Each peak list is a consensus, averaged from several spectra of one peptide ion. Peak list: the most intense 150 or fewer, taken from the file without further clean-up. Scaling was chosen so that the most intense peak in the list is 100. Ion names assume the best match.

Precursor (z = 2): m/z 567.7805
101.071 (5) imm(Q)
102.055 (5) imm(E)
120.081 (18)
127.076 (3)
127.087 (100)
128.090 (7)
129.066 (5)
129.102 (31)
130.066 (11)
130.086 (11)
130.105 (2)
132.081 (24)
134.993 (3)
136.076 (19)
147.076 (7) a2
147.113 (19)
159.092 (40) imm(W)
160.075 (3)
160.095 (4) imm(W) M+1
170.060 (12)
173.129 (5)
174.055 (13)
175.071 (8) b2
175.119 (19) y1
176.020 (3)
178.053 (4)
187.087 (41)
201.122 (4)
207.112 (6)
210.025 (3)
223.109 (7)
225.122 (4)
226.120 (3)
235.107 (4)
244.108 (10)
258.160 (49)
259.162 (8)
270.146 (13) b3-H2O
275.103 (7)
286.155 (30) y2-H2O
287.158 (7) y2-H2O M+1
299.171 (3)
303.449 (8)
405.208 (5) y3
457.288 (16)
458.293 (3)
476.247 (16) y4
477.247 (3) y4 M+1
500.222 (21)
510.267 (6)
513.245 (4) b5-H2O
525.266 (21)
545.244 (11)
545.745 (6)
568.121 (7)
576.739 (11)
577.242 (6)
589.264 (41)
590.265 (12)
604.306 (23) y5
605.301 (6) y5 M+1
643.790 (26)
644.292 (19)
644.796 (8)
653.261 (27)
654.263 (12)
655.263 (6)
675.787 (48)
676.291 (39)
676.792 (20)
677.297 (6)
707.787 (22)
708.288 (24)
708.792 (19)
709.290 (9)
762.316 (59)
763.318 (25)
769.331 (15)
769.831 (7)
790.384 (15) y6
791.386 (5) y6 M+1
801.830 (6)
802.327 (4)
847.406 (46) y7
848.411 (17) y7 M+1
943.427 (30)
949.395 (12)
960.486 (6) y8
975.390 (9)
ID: SSLGWQATER - confident
Chemical formula: C48H75N15O17
Order taken from the database: T8-E9

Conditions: The sample comes from Escherichia coli. Fragmented by HCD.